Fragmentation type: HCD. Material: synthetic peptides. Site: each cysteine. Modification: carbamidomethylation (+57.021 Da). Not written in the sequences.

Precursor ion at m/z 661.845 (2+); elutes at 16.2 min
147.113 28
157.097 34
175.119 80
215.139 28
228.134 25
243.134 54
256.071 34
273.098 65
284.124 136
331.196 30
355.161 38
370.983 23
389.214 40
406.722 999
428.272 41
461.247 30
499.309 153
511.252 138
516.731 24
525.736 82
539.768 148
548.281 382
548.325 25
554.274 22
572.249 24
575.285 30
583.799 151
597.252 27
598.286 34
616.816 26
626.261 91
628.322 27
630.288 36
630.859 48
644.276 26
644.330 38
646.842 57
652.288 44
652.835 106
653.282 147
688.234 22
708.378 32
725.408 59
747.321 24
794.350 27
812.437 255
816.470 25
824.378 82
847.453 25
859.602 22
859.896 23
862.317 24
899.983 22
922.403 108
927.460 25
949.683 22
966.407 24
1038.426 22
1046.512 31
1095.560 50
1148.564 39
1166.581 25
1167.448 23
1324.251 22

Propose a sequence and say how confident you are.
GVAPADSPEAPRR [99%]

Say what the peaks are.
b2 = 157.097, y1 = 175.119, b3 = 228.134, internal PAD = 284.124, internal APAD = 355.161, y7 2+ = 406.722, y3 = 428.272, y4 = 499.309, b6 = 511.252, y10-NH3 2+ = 539.768, y10 2+ = 548.281, y11-NH3 2+ = 575.285, y11 2+ = 583.799, internal PADSPE = 597.252, b7 = 598.286, prec-H2O 2+ = 652.835, y6-NH3 = 708.378, y6 = 725.408, y7 = 812.437, b9 = 824.378, y8 = 927.460, y10 = 1095.560, b12 = 1148.564, y11 = 1166.581